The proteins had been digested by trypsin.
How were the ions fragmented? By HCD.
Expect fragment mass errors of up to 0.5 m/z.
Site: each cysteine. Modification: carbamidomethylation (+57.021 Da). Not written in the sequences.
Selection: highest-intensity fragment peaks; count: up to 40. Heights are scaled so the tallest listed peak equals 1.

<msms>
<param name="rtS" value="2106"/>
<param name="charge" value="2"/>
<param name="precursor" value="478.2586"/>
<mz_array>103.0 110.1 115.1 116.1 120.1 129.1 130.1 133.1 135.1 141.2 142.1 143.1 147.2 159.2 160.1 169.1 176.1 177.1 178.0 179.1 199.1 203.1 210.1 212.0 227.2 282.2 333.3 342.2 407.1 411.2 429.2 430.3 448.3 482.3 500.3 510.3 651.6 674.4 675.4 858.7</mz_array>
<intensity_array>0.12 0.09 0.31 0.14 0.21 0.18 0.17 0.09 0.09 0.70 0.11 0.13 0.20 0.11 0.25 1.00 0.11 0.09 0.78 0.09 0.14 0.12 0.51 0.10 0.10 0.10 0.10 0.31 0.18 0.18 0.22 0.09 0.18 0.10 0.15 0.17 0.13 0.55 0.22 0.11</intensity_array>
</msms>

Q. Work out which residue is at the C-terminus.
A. K = lysine.

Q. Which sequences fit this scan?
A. PALPEDSVK (near certain, 99%)

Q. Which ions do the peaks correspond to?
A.
m/z 129.1: y1-H2O
m/z 141.2: a2
m/z 147.2: y1
m/z 169.1: b2
m/z 282.2: b3
m/z 333.3: y3
m/z 448.3: y4
m/z 674.4: y6
m/z 675.4: y6 isotope
m/z 858.7: y8

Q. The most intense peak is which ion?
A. You are looking at b2 at m/z 169.1, which corresponds to the first 2 residues (PA), charge 1+.